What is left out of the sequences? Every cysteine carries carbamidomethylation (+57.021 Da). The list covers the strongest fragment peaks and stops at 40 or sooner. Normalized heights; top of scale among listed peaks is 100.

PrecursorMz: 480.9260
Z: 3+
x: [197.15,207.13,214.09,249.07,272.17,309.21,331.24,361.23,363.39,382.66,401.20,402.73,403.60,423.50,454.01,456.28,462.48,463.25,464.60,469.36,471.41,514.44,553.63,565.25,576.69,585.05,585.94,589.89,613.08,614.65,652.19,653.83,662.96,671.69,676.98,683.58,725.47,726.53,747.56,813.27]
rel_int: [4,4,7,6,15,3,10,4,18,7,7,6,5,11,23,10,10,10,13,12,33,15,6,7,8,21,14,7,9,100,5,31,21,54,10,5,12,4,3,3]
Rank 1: VNGRPLE(me)M(ox)IEPR
Chance of being right: 0.85
Next best: none
Elemental formula: C61H105N19O19S | Calculated mass: 1439.7555 Da | Precursor error: +0.5 ppm | Intensity explained: 42% | Cleavages seen: 7 of 11 | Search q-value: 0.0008 | Precursor neutral mass: 1439.756 Da | Residues the ladder does not order: G3-L6, P11-R12
Interpreted peaks:
  197.15 b2-NH3
  214.09 b2
  272.17 y2
  331.24 y5^2
  401.20 y3
  402.73 y6^2
  464.60 b8^2
  514.44 y4
  614.65 y10^2
  671.69 y11^2

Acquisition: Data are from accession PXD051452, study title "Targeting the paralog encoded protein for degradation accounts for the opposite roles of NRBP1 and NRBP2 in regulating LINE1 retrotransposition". Sampled organism(s): Homo sapiens. The study asks how the paralogous pseudokinases NRBP1 and NRBP2 regulate LINE1 retrotransposition. Endogenous NRBP1/2 was immunoprecipitated from MCF-7 cells with an antibody recognising both proteins and compared with a normal rabbit IgG control, in three replicates, to define the interactome. Conditions of this sample: strain: MCF-7; material: cells; extract: immunoprecipitate, in-gel trypsin digest. Digestion: trypsin. Fragment tolerance: 0.5 m/z.